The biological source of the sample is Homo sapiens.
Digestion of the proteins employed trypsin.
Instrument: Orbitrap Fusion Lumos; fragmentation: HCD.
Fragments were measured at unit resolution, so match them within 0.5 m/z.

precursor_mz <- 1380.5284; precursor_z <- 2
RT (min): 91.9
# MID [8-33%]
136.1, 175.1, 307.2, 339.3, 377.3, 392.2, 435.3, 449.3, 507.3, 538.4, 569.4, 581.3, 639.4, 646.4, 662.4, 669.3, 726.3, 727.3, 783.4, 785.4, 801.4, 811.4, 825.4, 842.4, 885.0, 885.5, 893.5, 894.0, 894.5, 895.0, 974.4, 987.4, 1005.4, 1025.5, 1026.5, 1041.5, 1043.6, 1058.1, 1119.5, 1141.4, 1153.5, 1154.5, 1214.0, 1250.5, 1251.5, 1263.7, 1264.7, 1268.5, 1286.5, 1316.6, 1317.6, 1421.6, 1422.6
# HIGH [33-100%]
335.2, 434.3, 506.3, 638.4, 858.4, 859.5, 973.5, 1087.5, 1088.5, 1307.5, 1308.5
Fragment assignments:
- 175.1: y1
- 377.3: y3
- 434.3: y4
- 581.3: y5
- 638.4: y6
- 801.4: y7
- 858.4: y8
- 973.5: y9
- 1087.5: y10
- 1250.5: y11
- 1307.5: y12
- 1421.6: y13
- 335.2: b3
- 392.2: b4
- 449.3: b5
- 506.3: b6
- 669.3: b7
- 726.3: b8
- 783.4: b9
- 307.2: a3
- 136.1: Imm-Y
- 435.3: y4 13C
- 507.3: b6 13C
- 639.4: y6 13C
- 859.5: y8 13C
- 974.4: y9 13C
- 1088.5: y10 13C
- 1251.5: y11 13C
- 1308.5: y12 13C
- 1422.6: y13 13C
Sequence: [+43.0058]-GAYGGGYGGYDDYNGYNDGYGFGSDR
Confidence: fairly high
Modified residues: carbamylation on the N-terminus
Elemental formula: C120H150N32O45
Calculated monoisotopic mass: 2759.0433 Da
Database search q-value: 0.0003
Precursor neutral mass: 2759.042 Da
Order not fixed by the main ion series: G1-Y3, Y10-Y13, S24-D25